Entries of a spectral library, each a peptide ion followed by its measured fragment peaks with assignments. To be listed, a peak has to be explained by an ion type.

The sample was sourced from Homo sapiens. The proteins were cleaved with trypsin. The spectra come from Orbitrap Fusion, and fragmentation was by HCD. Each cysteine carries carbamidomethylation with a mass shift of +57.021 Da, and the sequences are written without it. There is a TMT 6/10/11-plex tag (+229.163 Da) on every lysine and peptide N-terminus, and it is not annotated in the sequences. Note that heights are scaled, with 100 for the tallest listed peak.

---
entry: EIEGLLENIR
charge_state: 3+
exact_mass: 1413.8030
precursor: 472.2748
mz: [158.092,175.119,230.170,271.177,288.202,331.217,357.175,359.213,385.215,402.246,444.302,513.281,531.287,601.339,644.371,658.358,743.449,771.443]
relInt: [17,86,66,18,18,17,9,47,9,33,12,7,62,40,48,100,14,25]
ion: ["y1-NH3","y1","intact tag","y2-NH3","y2","a1","internal LEN","b1","y3-NH3","y3","a2","y4-H2O","y4","b3","y5","b4","a5","b5"]
Estimated probability: 99%

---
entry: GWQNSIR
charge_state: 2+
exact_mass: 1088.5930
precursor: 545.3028
mz: [158.092,159.091,175.118,230.169,287.190,445.276,473.267,573.337,601.323,617.341,687.375,715.368,774.404,784.387,802.395,803.410]
relInt: [25,24,97,100,12,13,19,14,37,9,9,45,15,15,33,13]
ion: ["y1-NH3","imm(W)","y1","intact tag","b1","a2","b2","a3","b3","y5","a4","b4","a5","b5-H2O","b5","y6"]
Estimated probability: 98%

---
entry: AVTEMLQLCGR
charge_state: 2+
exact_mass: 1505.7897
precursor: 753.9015
mz: [133.043,158.092,175.118,230.170,273.211,301.206,372.280,375.141,400.274,602.368,630.362,733.409,761.404,874.491,877.438,1002.556,1107.527,1206.598]
relInt: [7,10,26,100,17,28,6,6,14,7,21,6,24,16,13,13,14,13]
ion: ["imm(C(cam))","y1-NH3","y1","intact tag","a1","b1","a2","y3-NH3","b2","a4","b4","a5","b5","b6","y7","b7","y9","y10"]
Estimated probability: 99%